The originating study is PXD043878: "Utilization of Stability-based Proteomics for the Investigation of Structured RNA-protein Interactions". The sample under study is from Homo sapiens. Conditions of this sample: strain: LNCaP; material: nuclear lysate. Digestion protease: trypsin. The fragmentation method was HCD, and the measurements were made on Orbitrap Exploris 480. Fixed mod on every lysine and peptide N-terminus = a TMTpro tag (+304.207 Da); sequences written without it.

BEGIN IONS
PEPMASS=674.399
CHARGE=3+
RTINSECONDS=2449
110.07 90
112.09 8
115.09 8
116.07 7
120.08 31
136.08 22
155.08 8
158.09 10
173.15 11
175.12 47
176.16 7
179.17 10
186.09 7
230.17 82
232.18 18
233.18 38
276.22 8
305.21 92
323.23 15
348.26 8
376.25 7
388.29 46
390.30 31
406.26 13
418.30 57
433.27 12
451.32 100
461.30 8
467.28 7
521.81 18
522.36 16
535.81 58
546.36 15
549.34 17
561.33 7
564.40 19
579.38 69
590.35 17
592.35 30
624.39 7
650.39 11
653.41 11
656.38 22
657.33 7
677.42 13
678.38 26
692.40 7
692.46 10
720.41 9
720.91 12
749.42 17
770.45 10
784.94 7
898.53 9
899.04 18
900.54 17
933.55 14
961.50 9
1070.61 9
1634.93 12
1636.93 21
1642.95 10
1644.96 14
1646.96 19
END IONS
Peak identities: 451.32 y1 +K; 564.40 y2 +L; 418.30 b1 +I; 549.34 b2 +M; 678.38 b3 +E; 749.42 b4 +A; 961.50 b6-CH4SO; 390.30 a1; 650.39 a3; 305.21 cleaved tag
Peptide matches: {"IMEAM[+15.9949]EKLK": "firm"}
PTMs: oxidation on M5 | Calculated monoisotopic mass: 2020.1882 Da | Share of listed intensity explained: 27% | Backbone bonds with an ion: 6 of 8 | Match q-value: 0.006 | Taxon: Homo sapiens | Neutral mass: 2020.175 Da | Order not shown by the fragments: M5-K7